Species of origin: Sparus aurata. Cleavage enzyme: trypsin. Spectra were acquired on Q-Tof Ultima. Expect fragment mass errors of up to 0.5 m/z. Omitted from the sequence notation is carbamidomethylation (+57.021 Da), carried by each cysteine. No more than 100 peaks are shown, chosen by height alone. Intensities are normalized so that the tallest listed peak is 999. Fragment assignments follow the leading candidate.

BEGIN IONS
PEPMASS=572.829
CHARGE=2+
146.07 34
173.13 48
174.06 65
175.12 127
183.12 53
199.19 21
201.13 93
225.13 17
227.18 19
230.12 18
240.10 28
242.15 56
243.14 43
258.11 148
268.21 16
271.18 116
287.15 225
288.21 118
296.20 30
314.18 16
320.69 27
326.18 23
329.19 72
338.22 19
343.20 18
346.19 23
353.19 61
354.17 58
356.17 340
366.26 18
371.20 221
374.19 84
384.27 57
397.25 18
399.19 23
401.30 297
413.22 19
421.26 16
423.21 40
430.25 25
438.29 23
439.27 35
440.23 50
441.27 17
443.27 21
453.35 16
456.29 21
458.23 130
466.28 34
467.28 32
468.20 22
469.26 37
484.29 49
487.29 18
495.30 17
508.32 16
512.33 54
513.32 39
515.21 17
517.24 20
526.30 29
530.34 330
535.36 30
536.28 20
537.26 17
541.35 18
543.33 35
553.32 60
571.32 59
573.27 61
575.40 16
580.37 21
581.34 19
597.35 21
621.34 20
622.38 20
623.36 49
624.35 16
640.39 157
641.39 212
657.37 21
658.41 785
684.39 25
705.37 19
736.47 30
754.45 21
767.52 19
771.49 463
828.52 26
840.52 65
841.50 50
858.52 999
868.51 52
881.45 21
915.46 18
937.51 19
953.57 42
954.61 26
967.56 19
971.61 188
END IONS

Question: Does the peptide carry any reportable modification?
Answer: Yes, acetylation on the N-terminus.

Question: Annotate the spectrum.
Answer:
  175.12 y1
  288.21 y2
  401.30 y3
  530.34 y4
  658.41 y5
  771.49 y6
  858.52 y7
  971.61 y8
  174.06 b1
  287.15 b2
  374.19 b3
  271.18 y2-NH3
  384.27 y3-NH3
  512.33 y4-H2O
  640.39 y5-H2O
  641.39 y5-NH3
  754.45 y6-NH3
  356.17 b3-H2O
  469.26 b4-H2O
  597.35 b5-H2O
  146.07 a1
  346.19 a3

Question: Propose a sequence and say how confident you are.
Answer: (+42.01)-MLSIQELIR, 99%

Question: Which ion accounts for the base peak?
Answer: Identity of m/z 858.52: y7 - the last 7 residues (SIQELIR), charge 1+.

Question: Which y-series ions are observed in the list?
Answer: y1, y2, y3, y4, y5, y6, y7 and y8.

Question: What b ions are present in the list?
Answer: b1, b2 and b3.

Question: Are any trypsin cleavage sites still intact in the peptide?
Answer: No, none.